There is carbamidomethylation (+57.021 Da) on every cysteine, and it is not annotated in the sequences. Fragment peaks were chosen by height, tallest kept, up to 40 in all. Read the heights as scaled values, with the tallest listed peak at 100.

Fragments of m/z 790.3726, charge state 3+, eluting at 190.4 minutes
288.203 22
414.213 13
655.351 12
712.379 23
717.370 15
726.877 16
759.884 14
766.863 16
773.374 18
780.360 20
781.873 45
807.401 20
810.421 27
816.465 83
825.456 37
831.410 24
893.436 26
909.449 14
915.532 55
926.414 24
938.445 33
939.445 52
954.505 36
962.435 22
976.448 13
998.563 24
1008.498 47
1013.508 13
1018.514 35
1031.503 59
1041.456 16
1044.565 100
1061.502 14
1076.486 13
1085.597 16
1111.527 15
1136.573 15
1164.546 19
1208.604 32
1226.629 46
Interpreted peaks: y(7) 717.37 | y(15)++ 781.87 | y(16)++ 831.41 | y(18)++ 939.45 | y(21)++ 1111.53 | y(8)-H2O++ 414.21 | y(15)-NH3++ 773.37
Best hit: FTGWTDVPLSPVGEQEAVEAAK plus a calcium ion in place of two protons (+37.947 Da), site not determined
Est. probability: 40%
Precursor neutral mass: 2368.096 Da

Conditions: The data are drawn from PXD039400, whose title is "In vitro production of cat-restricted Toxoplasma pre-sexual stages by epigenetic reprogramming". Species listed for the study: Homo sapiens and Toxoplasma gondii RH. The digestion used trypsin. Measurements were performed with Q Exactive HF as the instrument.